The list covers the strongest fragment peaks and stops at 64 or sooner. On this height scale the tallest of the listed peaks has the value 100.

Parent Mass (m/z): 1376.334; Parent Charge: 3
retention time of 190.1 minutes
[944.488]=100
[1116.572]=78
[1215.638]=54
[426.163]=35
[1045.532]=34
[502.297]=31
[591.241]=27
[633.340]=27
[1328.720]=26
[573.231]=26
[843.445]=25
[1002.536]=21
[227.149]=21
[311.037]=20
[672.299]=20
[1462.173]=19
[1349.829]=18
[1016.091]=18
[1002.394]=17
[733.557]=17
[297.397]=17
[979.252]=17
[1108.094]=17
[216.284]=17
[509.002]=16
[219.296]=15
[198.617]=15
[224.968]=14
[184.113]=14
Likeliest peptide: EAGADFVGFEDYIEKIQNGWTDVDVIVATPDVMGQLGK (prob. 0.60)
Matched peaks:
[944.488]=100 y9
[1116.572]=78 y11
[1215.638]=54 y12
[426.163]=35 b5-H2O
[1045.532]=34 y10
[502.297]=31 y5
[591.241]=27 b6
[633.340]=27 y6
[1328.720]=26 y13
[573.231]=26 b6-H2O
[843.445]=25 ?
[1002.536]=21 ?
[227.149]=21 ?
[311.037]=20 ?
[672.299]=20 b7-H2O
[1462.173]=19 ?
[1349.829]=18 ?
[1016.091]=18 ?
[1002.394]=17 ?
[733.557]=17 ?
[297.397]=17 ?
[979.252]=17 ?
[1108.094]=17 ?
[216.284]=17 ?
[509.002]=16 ?
[219.296]=15 ?
[198.617]=15 ?
[224.968]=14 ?
[184.113]=14 ?

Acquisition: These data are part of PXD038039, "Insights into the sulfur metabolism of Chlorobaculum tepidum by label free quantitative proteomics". Sample organism: Chlorobaculum tepidum TLS. Proteolysis was carried out with trypsin. Fragmentation type: HCD.